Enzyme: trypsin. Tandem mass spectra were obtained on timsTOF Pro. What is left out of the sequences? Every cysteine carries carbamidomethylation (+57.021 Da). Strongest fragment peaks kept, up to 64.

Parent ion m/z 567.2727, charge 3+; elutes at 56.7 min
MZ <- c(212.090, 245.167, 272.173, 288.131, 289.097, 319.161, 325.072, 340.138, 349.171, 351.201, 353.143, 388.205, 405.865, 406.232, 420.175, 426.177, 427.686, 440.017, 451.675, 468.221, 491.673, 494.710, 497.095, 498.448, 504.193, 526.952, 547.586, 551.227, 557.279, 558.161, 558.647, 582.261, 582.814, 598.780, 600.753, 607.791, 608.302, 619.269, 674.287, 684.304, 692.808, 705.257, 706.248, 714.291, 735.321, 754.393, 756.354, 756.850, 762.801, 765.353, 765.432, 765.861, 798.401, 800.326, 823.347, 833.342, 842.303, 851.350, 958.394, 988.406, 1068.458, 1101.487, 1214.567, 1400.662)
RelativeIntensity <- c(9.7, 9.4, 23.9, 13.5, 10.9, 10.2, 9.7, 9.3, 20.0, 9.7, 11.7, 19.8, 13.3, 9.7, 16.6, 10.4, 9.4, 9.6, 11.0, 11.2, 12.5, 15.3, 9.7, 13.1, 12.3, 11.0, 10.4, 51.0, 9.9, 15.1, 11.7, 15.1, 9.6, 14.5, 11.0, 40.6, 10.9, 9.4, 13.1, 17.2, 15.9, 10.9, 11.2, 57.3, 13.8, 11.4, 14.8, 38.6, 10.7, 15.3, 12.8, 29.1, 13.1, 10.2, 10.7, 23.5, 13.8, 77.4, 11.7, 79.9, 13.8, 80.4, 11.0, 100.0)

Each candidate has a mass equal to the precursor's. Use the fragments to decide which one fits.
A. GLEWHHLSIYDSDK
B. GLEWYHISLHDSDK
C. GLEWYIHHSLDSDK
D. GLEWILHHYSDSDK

Option D.

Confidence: 0.99
Ions assigned: y3 = 349.17, int(LHH) = 388.21, y7++ = 426.18, b4-H2O = 468.22, y8++ = 494.71, y5 = 551.23, y10-H2O++ = 598.78, y10++ = 607.79, y6 = 714.29, y12-H2O++ = 756.35, y12-NH3++ = 756.85, y12++ = 765.35, y7-H2O = 833.34, y7 = 851.35, y8 = 988.41, y9 = 1101.49, y10 = 1214.57, y11 = 1400.66